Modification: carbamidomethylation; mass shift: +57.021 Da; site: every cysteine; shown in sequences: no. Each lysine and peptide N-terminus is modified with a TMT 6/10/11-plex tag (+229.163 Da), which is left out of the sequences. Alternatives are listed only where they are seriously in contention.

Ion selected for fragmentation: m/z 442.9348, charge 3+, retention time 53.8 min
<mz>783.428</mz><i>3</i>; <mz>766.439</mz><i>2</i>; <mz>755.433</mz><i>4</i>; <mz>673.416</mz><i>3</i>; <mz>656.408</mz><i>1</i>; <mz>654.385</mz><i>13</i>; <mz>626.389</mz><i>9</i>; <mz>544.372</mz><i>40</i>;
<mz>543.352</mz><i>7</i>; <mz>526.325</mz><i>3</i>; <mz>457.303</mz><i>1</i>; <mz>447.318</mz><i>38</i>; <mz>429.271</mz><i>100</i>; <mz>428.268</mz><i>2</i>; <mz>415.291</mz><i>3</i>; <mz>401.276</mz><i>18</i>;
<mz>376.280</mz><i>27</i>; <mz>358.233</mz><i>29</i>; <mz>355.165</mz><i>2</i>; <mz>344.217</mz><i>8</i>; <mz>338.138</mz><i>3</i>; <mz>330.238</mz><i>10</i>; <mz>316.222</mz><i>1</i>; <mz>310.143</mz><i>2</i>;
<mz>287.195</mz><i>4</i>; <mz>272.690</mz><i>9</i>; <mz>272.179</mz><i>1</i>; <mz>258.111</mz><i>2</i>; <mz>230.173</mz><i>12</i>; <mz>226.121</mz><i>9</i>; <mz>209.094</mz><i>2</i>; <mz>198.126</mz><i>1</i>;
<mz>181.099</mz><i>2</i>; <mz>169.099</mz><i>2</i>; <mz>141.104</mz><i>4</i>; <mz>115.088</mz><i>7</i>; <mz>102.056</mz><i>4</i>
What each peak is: 102.056 immonium E; 141.104 int AP-CO; 169.099 int AP; 198.126 int PQ-CO; 226.121 int PQ; 230.173 tag ion; 258.111 int QE; 272.690 y(3)²⁺; 287.195 b(1); 330.238 a(2); 355.165 int PQE; 358.233 b(2); 376.280 y(1); 401.276 a(3); 429.271 b(3); 447.318 y(2); 526.325 b(4); 544.372 y(3); 626.389 a(5); 654.385 b(5); 673.416 y(4); 755.433 a(6); 783.428 b(6)
Call: GAAPQEPAK
ID confidence: 0.99
Modified residues: only the fixed ones; Theoretical neutral mass: 1325.7709 Da; Cleavages seen: 8 of 8; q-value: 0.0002

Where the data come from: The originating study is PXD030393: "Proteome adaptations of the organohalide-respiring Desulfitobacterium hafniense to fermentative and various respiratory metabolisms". The biological source of the sample is Desulfitobacterium hafniense DCB-2. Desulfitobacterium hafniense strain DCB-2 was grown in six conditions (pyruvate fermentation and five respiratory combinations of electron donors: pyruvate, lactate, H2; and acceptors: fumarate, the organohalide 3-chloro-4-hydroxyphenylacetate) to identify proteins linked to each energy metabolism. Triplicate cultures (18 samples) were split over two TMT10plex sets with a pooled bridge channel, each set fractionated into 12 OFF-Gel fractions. Recorded for this sample: strain: DCB-2; material: cells; extract: OFF-Gel peptide fraction; fraction: 07. The protease used was trypsin. Fragmentation by HCD; spectra measured on Orbitrap Fusion Lumos.